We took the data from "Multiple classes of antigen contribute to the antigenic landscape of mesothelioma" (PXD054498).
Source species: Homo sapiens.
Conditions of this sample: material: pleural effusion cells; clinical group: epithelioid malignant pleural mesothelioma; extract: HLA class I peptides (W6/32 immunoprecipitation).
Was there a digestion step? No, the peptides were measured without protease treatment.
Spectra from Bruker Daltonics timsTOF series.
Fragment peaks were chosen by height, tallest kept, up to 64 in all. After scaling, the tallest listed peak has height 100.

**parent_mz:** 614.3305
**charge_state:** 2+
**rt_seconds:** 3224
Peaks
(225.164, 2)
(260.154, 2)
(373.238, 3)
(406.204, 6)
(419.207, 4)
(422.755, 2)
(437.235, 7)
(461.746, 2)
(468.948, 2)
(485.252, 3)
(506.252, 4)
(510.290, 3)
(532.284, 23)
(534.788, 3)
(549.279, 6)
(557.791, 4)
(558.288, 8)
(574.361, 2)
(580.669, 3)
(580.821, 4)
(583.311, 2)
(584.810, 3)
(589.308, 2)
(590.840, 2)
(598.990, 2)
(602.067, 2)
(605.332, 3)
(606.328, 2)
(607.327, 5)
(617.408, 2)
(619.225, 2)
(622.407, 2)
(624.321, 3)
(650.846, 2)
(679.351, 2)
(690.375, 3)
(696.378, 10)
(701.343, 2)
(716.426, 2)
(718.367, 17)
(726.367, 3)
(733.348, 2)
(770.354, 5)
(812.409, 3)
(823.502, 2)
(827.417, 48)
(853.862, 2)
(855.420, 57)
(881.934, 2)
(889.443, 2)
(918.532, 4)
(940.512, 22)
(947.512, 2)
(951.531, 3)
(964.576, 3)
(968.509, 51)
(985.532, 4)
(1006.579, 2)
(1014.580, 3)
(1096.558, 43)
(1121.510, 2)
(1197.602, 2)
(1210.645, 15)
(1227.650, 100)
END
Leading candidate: RLFDWHIQL
Match probability: 0.99
Not ruled out: nothing close
Modified residues: none; Precursor neutral mass: 1226.646 Da; Order taken from the database: R1-F3
Peak annotations: 260.15 y(2); 373.24 y(3); 406.20 y(6)(2+); 419.21 b(6)-18(2+); 510.29 y(4); 532.28 b(4); 605.33 p-18(2+); 679.35 y(5)-17; 690.38 a(5); 696.38 y(5); 701.34 b(5)-17; 718.37 b(5); 827.42 a(6); 855.42 b(6); 940.51 a(7); 968.51 b(7); 1096.56 b(8); 1227.65 p